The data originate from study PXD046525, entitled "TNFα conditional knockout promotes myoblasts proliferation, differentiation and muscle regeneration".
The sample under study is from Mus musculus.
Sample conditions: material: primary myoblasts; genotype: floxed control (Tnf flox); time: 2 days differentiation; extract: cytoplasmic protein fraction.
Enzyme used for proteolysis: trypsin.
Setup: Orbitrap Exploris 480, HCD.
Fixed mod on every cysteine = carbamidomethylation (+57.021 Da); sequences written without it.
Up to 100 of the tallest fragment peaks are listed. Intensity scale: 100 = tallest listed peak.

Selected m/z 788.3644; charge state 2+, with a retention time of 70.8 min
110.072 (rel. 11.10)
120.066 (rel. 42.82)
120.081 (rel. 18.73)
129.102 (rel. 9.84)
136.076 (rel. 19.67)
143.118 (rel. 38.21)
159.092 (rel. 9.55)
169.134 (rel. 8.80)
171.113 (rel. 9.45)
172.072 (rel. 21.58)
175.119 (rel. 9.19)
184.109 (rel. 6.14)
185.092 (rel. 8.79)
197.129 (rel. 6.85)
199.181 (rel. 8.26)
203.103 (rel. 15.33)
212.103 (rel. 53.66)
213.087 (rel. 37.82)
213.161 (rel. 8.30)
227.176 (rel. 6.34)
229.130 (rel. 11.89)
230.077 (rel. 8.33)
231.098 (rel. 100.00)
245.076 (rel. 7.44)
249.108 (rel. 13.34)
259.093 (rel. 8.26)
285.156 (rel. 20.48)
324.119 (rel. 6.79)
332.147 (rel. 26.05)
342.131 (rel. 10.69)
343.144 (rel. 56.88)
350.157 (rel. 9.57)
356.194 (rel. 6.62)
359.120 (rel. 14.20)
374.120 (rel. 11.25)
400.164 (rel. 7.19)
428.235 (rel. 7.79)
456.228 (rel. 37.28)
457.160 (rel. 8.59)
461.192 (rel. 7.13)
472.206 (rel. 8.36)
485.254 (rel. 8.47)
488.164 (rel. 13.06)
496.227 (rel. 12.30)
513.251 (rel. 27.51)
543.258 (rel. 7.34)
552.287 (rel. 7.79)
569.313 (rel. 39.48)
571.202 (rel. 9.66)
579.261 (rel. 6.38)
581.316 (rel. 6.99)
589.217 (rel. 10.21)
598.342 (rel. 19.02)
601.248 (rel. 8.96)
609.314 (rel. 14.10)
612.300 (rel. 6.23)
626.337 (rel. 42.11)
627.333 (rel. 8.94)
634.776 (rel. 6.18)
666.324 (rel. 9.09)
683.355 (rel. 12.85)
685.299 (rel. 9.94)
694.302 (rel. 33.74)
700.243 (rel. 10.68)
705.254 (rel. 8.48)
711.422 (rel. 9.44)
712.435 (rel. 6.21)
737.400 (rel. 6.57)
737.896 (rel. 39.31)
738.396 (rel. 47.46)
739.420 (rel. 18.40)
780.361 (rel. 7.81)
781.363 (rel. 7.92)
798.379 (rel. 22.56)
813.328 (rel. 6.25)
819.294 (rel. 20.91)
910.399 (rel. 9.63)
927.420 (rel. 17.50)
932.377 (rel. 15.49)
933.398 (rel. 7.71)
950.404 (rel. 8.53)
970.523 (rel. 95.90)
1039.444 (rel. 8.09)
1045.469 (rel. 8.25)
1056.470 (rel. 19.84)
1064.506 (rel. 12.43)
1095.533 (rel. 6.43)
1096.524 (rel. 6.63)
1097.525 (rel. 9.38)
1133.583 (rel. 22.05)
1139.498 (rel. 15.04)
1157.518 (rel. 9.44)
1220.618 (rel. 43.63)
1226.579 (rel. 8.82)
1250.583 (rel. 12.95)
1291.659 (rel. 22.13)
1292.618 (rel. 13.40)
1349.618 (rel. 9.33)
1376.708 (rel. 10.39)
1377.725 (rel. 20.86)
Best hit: GIPNMLLNDEETET
How sure: almost certain
Elemental formula: C65H106N16O27S
Precursor error: +0.5 ppm
Intensity explained: 40%
Species: Mus musculus
Measured neutral mass: 1574.714 Da
Order taken from the database: G1-I2, P3-M5, N8-E10
Assignments:
- y2-H2O, 231.098
- internal-PNM, 343.144
- y1, 120.066
- b6, 626.337
- internal-PNMLL, 569.313
- a2, 143.118
- internal-IPNM, 456.228
- b5, 513.251
- y3-H2O, 332.147
- y7-H2O, 819.294
- a6, 598.342
- b7, 739.420
- y8-H2O, 932.377
- internal-NDE, 359.120
- b6-NH3, 609.314
- y2, 249.108
- internal-NDEE, 488.164
- internal-PNMLLN, 683.355
- b5-NH3, 496.227
- internal-DEE, 374.120
- y3, 350.157
- b2, 171.113
- a7, 711.422
- b10, 1097.525
- b11, 1226.579
- y8, 950.404
- y6-H2O, 705.254
- a5, 485.254
- internal-LNDE, 472.206
- y9-H2O, 1045.469
- y4-H2O, 461.192